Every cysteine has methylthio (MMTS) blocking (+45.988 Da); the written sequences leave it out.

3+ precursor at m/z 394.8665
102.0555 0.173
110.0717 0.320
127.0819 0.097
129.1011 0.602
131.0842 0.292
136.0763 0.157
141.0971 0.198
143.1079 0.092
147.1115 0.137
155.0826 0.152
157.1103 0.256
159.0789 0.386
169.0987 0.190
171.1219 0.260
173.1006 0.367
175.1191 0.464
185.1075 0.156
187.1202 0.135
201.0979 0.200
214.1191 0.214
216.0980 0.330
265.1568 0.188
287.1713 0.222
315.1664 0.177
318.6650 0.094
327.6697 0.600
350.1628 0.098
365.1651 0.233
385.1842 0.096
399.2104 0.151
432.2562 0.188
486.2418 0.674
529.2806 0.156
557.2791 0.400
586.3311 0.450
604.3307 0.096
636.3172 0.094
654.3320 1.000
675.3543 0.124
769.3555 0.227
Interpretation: TGGVVDPASSHR, 99%
Error: -1.0 ppm
Share of listed intensity explained: 56%
Backbone bonds with an ion: 9 of 11
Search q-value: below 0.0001
Protein match: Desmoplakin spectrin-like domain-containing protein (LOC107050955, A0A8V0Y0I0)
Location: 1197-1208
Organism: Gallus gallus
Measured neutral mass: 1181.578 Da
Marked peaks: imm H (110.0717), y1-H2O (157.1103), b2 (159.0789), int. PA (169.0987), y1 (175.1191), int. GGV (214.1191), b3 (216.0980), a4 (287.1713), b4 (315.1664), y6-H2O^2+ (318.6650), y6^2+ (327.6697), y7^2+ (385.1842), y3 (399.2104), y4 (486.2418), y5 (557.2791), y6-H2O (636.3172), y6 (654.3320), y7 (769.3555)

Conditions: Origin (species): Gallus gallus. The study asks how chicken astrovirus infection, linked to white chick syndrome, changes the spleen proteome. Twenty-one-day-old specific-pathogen-free White Leghorn chickens were orally infected with the virus or given PBS, and spleens taken 4 days later were compared by label-free quantitative proteomics and integrated with earlier RNA-seq data. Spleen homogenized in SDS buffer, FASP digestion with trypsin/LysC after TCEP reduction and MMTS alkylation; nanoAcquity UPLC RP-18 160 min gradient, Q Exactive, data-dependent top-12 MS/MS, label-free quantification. Conditions of this sample: strain: specific-pathogen-free White Leghorn; material: spleen; time: 4 days post-infection. Digestion enzyme: trypsin. Instrument: Q Exactive.